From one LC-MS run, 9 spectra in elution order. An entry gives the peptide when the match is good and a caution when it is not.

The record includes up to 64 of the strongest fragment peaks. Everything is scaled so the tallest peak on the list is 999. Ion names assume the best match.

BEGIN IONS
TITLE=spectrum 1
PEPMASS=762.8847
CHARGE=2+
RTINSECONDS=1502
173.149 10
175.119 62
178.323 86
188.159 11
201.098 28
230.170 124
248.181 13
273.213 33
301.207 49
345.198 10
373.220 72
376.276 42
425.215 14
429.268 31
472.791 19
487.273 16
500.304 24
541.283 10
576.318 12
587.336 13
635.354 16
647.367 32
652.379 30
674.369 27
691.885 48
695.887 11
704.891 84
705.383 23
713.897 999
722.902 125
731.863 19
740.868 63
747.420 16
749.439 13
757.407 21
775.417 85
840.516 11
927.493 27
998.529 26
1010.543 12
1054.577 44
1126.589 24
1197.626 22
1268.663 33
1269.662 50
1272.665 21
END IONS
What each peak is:
* 175.119 = y1
* 230.170 = intact tag
* 273.213 = a1
* 301.207 = b1
* 373.220 = y3
* 429.268 = b2
* 500.304 = b3
* 587.336 = b4
* 652.379 = y6-H3PO4
* 674.369 = b5
* 713.897 = prec-H3PO4^2
* 747.420 = a6
* 757.407 = b6-H2O
* 775.417 = b6
* 927.493 = y9-H3PO4
* 998.529 = y10-H3PO4
* 1054.577 = b9-H3PO4
* 1126.589 = y11-H3PO4
Proposed peptide: [TMT6plex]-AQASSTPLS[Phospho]PTR, confident, 98%
PTMs: a TMT 6/10/11-plex tag on the N-terminus and phosphorylation on S9 | Molecular formula: C58[13C]4H107N17[15N]O24P | From protein: Prelamin-A/C (Lmna, P48678) | Residues whose order the peaks leave open: P7-S9, P10-T11

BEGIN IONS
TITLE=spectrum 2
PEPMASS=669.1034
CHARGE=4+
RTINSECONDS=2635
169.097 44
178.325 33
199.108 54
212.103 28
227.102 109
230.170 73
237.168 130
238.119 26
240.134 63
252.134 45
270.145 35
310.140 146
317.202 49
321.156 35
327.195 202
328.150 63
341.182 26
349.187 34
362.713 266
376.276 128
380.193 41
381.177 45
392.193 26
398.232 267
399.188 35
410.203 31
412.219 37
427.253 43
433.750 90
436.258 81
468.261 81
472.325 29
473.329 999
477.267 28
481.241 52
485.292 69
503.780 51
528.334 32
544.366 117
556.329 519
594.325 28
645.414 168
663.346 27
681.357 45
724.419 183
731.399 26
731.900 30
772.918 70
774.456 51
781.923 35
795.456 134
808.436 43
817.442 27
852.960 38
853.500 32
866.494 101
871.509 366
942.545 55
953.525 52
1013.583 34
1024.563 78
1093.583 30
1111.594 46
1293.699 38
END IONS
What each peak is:
* 169.097 = internal PA
* 199.108 = internal PQ[Deamidated]-CO
* 227.102 = internal PQ[Deamidated]
* 230.170 = intact tag
* 237.168 = y2^2
* 240.134 = internal PAA
* 252.134 = internal TAP-H2O
* 270.145 = internal TAP
* 310.140 = internal PQ[Deamidated]T-H2O
* 317.202 = b1
* 328.150 = internal PQ[Deamidated]T
* 376.276 = y1
* 399.188 = internal APQ[Deamidated]T
* 427.253 = y6-H2O^2
* 436.258 = y6^2
* 473.329 = y2
* 485.292 = b3
* 528.334 = a4
* 544.366 = y3
* 556.329 = b4
* 645.414 = y4
* 724.419 = b6
* 774.456 = y5
* 795.456 = b7
* 853.500 = y6-H2O
* 866.494 = b8
* 871.509 = y6
* 942.545 = y7
* 953.525 = b9
* 1013.583 = y8
* 1024.563 = b10
* 1093.583 = b11-H2O
* 1111.594 = b11
* 1293.699 = b13-H2O
Proposed peptide: [TMT6plex]-SPAAPAAASASLSPAT[Phospho]AAPQ[Deamidated]TAPK[TMT6plex], fairly confident, 90%
PTMs: a TMT 6/10/11-plex tag on the N-terminus, phosphorylation on T16, deamidation on Q20 and a TMT 6/10/11-plex tag on K24 | Molecular formula: C108[13C]8H192N27[15N]2O40P | From protein: Nascent polypeptide-associated complex subunit alpha, muscle-specific form (Naca, P70670) | Residues whose order the peaks leave open: P2-A3, P5-A6, L12-T16

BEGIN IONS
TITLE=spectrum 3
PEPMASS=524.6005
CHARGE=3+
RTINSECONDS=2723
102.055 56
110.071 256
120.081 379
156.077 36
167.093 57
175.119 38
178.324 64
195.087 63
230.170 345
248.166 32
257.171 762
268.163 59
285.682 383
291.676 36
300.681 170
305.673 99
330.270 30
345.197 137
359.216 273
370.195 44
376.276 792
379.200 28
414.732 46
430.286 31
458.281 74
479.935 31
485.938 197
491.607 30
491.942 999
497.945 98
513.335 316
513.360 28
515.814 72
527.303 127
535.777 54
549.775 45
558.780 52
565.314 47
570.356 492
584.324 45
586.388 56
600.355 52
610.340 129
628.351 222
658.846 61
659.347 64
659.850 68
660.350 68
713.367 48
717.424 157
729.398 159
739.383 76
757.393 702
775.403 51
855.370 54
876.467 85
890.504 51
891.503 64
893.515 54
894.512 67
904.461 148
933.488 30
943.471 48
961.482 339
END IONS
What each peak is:
* 102.055 = imm(E)
* 110.071 = imm(H)
* 120.081 = imm(F)
* 167.093 = internal GH-CO
* 195.087 = internal GH
* 230.170 = intact tag
* 257.171 = y2^2
* 285.682 = y3^2
* 345.197 = b1
* 359.216 = y4^2
* 376.276 = y1
* 414.732 = y5-H2O^2
* 430.286 = a2
* 458.281 = b2
* 491.942 = prec-H3PO4^3
* 513.335 = y2
* 527.303 = b3-H3PO4
* 549.775 = b8-H3PO4^2
* 565.314 = y8-H3PO4^2
* 570.356 = y3
* 628.351 = b4-H3PO4
* 717.424 = y4
* 757.393 = b5-H3PO4
* 855.370 = b5
* 904.461 = b6-H3PO4
* 961.482 = b7-H3PO4
Proposed peptide: [TMT6plex]-DIS[Phospho]TEFGHK[TMT6plex], fairly confident, 90% or [TMT6plex]-DIST[Phospho]EFGHK[TMT6plex], doubtful, 10%
PTMs: a TMT 6/10/11-plex tag on the N-terminus, phosphorylation on S3 and a TMT 6/10/11-plex tag on K9 | Molecular formula: C61[13C]8H109N14[15N]2O23P | From protein: Histidine-rich calcium-binding protein (Hrc, Q9WVE4) | Residues whose order the peaks leave open: S3-E5

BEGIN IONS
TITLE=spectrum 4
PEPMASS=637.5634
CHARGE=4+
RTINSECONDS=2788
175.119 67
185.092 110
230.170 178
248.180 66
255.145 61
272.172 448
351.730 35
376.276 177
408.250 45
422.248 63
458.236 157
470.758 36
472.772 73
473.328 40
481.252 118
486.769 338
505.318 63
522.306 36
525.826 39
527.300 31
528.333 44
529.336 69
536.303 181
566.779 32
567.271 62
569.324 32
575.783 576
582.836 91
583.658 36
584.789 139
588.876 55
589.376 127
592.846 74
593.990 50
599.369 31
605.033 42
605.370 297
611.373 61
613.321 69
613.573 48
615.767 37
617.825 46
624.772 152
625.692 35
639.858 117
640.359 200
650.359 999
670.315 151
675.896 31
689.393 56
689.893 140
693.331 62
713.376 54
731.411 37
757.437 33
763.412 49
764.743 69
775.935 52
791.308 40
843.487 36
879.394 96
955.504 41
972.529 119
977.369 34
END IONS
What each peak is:
* 175.119 = y1
* 230.170 = intact tag
* 255.145 = y2-NH3
* 272.172 = y2
* 422.248 = b6^2
* 458.236 = y4
* 486.769 = b7^2
* 527.300 = b8-H2O^2
* 536.303 = b8^2
* 575.783 = y11-H3PO4^2
* 592.846 = b9^2
* 615.767 = y11-H2O^2
* 624.772 = y11^2
* 650.359 = b10^2
* 670.315 = y6
* 713.376 = b5-NH3
* 843.487 = b6
* 955.504 = b7-NH3
* 972.529 = b7
Proposed peptide: [TMT6plex]-RSEGALQ[Deamidated]VLDPGSRT[Phospho]PDGEPR, fairly confident, 85%
PTMs: a TMT 6/10/11-plex tag on the N-terminus, deamidation on Q7 and phosphorylation on T15 | Molecular formula: C100[13C]4H173N31[15N]O40P | From protein: KN motif and ankyrin repeat domain-containing protein 3 (Kank3, Q9Z1P7) | Residues whose order the peaks leave open: R1-L6, P11-T15, P16-D17, G18-E19

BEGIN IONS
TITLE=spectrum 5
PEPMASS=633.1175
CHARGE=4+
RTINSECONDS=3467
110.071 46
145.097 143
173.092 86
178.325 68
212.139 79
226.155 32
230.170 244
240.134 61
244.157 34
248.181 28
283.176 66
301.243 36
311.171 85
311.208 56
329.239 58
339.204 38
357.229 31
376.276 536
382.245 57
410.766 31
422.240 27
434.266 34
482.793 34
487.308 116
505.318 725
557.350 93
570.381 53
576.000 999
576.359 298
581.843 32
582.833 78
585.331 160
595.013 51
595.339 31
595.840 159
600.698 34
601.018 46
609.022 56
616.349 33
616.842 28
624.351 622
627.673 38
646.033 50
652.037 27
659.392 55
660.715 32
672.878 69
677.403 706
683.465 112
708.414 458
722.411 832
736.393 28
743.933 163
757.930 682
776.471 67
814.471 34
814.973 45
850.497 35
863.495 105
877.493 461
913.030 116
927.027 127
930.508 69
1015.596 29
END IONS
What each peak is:
* 145.097 = internal TA-CO
* 173.092 = internal TA
* 230.170 = intact tag
* 240.134 = internal IS[Dehydrated]G
* 244.157 = y2-H2O^2
* 301.243 = a1
* 311.171 = internal AIS[Dehydrated]G
* 329.239 = b1
* 339.204 = y4^2
* 357.229 = b4^2
* 376.276 = y1
* 434.266 = b6^2
* 482.793 = b7^2
* 487.308 = y2-H2O
* 505.318 = y2
* 557.350 = b3
* 576.359 = y3
* 595.840 = b9^2
* 624.351 = b10^2
* 659.392 = y4-H2O
* 672.878 = b11^2
* 677.403 = y4
* 722.411 = b12^2
* 757.930 = b13^2
* 776.471 = y5
* 814.471 = b14^2
* 814.973 = b14^2 iso1
* 850.497 = b6-NH3
* 877.493 = b16^2
* 927.027 = b17^2
* 1015.596 = y8
Proposed peptide: [TMT6plex]-VLDRPGPPEGPVAIS[Dehydrated]GVTAEK[TMT6plex], fairly confident, 85%
PTMs: a TMT 6/10/11-plex tag on the N-terminus, dehydration on S15 and a TMT 6/10/11-plex tag on K21 | Molecular formula: C108[13C]8H191N27[15N]2O33 | From protein: Titin (Ttn, A2ASS6) | Residues whose order the peaks leave open: L2-D3, P5-G6, P8-E9, S15-G16

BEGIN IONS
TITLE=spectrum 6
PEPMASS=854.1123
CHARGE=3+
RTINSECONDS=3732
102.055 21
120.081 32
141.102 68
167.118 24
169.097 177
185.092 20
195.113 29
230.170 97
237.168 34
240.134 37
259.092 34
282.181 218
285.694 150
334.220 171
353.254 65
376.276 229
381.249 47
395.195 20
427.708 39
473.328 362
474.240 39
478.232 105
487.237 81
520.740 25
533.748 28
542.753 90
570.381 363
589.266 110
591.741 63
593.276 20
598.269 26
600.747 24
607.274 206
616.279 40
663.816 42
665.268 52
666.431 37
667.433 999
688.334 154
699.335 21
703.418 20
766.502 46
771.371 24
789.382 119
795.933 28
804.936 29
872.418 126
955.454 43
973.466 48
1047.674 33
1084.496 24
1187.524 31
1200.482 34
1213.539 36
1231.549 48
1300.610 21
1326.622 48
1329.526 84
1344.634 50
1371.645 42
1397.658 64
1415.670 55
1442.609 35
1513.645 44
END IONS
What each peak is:
* 102.055 = imm(E)
* 141.102 = internal AP-CO
* 167.118 = internal PP-CO
* 169.097 = internal AP
* 195.113 = internal PP
* 230.170 = intact tag
* 237.168 = y2^2
* 240.134 = internal APA
* 259.092 = internal EE
* 282.181 = internal LAP
* 285.694 = y3^2
* 334.220 = y4^2
* 376.276 = y1
* 381.249 = internal PALV
* 473.328 = y2
* 474.240 = b2
* 570.381 = y3
* 589.266 = b3
* 667.433 = y4
* 688.334 = b4
* 766.502 = y5
* 771.371 = b5-H2O
* 789.382 = b5
* 872.418 = b6-H3PO4
* 973.466 = b7-H3PO4
* 1047.674 = y8
* 1200.482 = b8
* 1231.549 = b9-H3PO4
* 1329.526 = b9
* 1344.634 = b10-H3PO4
* 1415.670 = b11-H3PO4
* 1442.609 = b10
* 1513.645 = b11
Proposed peptide: [TMT6plex]-EDDVTT[Phospho]TEELAPALVPPPK[TMT6plex], leaning, 70% or [TMT6plex]-EDDVTTT[Phospho]EELAPALVPPPK[TMT6plex], doubtful, 25%

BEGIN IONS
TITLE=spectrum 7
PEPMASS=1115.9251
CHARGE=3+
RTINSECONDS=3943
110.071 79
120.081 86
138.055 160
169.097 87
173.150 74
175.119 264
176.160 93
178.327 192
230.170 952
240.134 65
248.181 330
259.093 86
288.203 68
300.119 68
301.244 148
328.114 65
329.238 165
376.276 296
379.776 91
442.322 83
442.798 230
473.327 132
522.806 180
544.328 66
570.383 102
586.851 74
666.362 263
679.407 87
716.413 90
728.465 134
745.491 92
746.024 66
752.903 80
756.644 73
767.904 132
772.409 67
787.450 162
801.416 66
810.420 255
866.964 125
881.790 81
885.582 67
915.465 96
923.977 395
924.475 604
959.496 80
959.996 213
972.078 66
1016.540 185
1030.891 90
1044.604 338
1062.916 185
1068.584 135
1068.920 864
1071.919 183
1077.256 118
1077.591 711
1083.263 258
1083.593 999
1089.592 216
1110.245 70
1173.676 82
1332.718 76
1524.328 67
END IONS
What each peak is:
* 120.081 = imm(F)
* 175.119 = y1
* 230.170 = intact tag
* 288.203 = y2
* 300.119 = internal PSD
* 301.244 = a1
* 329.238 = b1
* 379.776 = y4^2
* 442.322 = b2
* 522.806 = b7^2
* 666.362 = b10^2
* 728.465 = b4-NH3
* 745.491 = b4
* 801.416 = b13-H2O^2
* 810.420 = b13^2
* 866.964 = b14^2
* 915.465 = b15-H2O^2
* 924.475 = b15^2
* 959.996 = b16^2
* 1016.540 = b17^2
* 1044.604 = b7
* 1083.263 = prec-H3PO4^3
* 1110.245 = prec-NH3^3
Proposed peptide: [TMT6plex]-VLFRPSDATN[Deamidated]SSNLDALS[Phospho]SNTSLK[TMT6plex]LR, tentative, 40% or [TMT6plex]-VLFRPSDATNSSNLDALSS[Phospho]NTSLK[TMT6plex]LR picked at isotope +1, doubtful, 15% or [TMT6plex]-VLFRPSDATNSSNLDALSSNTS[Phospho]LK[TMT6plex]LR picked at isotope +1, doubtful, 10% or [TMT6plex]-VLFRPSDATNSSNLDALS[Phospho]SNTSLK[TMT6plex]LR picked at isotope +1, doubtful, 10%

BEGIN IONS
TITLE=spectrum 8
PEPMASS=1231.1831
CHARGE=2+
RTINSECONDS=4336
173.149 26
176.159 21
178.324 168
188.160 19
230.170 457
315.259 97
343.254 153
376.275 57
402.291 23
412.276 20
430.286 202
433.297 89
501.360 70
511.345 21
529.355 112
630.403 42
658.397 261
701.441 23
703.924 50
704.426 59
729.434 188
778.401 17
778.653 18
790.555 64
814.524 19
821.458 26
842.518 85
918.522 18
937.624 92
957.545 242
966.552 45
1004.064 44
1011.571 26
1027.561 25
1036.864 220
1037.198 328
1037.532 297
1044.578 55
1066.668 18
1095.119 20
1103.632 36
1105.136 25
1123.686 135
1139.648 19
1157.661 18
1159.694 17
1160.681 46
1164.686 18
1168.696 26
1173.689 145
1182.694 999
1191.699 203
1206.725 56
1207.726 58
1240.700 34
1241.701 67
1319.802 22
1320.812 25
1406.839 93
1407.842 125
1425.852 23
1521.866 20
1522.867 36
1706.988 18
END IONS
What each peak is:
* 230.170 = intact tag
* 315.259 = a1
* 343.254 = b1
* 376.275 = y1
* 402.291 = a2
* 412.276 = b2-H2O
* 430.286 = b2
* 433.297 = y2
* 501.360 = a3
* 511.345 = b3-H2O
* 529.355 = b3
* 630.403 = a4
* 658.397 = b4
* 701.441 = a5
* 703.924 = y9-H3PO4^2
* 704.426 = y9-H3PO4^2 iso1
* 729.434 = b5
* 790.555 = y3
* 814.524 = a6
* 842.518 = b6
* 937.624 = y4
* 957.545 = b7
* 1066.668 = y5
* 1123.686 = y6
* 1139.648 = b9-H3PO4
* 1206.725 = y7-H2O
* 1207.726 = y7-H2O iso1
* 1240.700 = b10-H3PO4
* 1319.802 = y8-H2O
* 1320.812 = y8-H2O iso1
* 1406.839 = y9-H3PO4
* 1407.842 = y9-H3PO4 iso1
* 1521.866 = y10-H3PO4
* 1522.867 = y10-H3PO4 iso1
Proposed peptide: [TMT6plex]-LSVEALN[Deamidated]S[Phospho]LTGEFK[TMT6plex]GK[TMT6plex], fairly confident, 90%
PTMs: a TMT 6/10/11-plex tag on the N-terminus, deamidation on N7, phosphorylation on S8, a TMT 6/10/11-plex tag on K14 and a TMT 6/10/11-plex tag on K16 | Molecular formula: C99[13C]12H185N21[15N]3O35P | From protein: Creatine kinase M-type (Ckm, P07310) | Residues whose order the peaks leave open: S8-T10

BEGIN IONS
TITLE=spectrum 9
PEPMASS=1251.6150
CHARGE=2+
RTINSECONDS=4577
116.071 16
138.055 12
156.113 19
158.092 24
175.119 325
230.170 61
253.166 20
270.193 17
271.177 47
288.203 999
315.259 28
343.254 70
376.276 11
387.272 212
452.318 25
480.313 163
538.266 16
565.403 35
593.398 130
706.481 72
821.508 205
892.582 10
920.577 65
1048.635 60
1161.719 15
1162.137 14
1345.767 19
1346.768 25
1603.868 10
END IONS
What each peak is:
* 158.092 = y1-NH3
* 175.119 = y1
* 230.170 = intact tag
* 270.193 = y2-H2O
* 271.177 = y2-NH3
* 288.203 = y2
* 315.259 = a1
* 343.254 = b1
* 387.272 = y3
* 452.318 = a2
* 480.313 = b2
* 565.403 = a3
* 593.398 = b3
* 706.481 = b4
* 821.508 = b5
* 892.582 = a6
* 920.577 = b6
* 1048.635 = b7
* 1161.719 = b8
* 1345.767 = b10-H3PO4
* 1346.768 = b10-H3PO4 iso1
Proposed peptide: [TMT6plex]-LHIIDVQLS[Phospho]DAGEYTC[Methylthio]VLR picked at isotope +2, tentative, 60% or [TMT6plex]-LHIIDVQLSDAGEY[Phospho]TC[Methylthio]VLR picked at isotope +2, doubtful, 20% or [TMT6plex]-LHIIDVQLSDAGEYT[Phospho]C[Methylthio]VLR picked at isotope +2, doubtful, 15%
From protein: Titin (Ttn, A2ASS6)

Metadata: The sample originates from Mus musculus. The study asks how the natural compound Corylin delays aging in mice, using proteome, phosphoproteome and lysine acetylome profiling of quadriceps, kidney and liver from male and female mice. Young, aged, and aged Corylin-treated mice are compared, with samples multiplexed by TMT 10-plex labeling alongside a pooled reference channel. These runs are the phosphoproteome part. Sample details: strain: C57BL/6J; material: quadriceps muscle; extract: TiO2 phosphopeptide enrichment (acetyl-lysine flow-through); sex: male; mixed groups: young, aged, aged + Corylin, pooled reference. Proteins were digested with trypsin. Analysis was carried out on Orbitrap Fusion Lumos.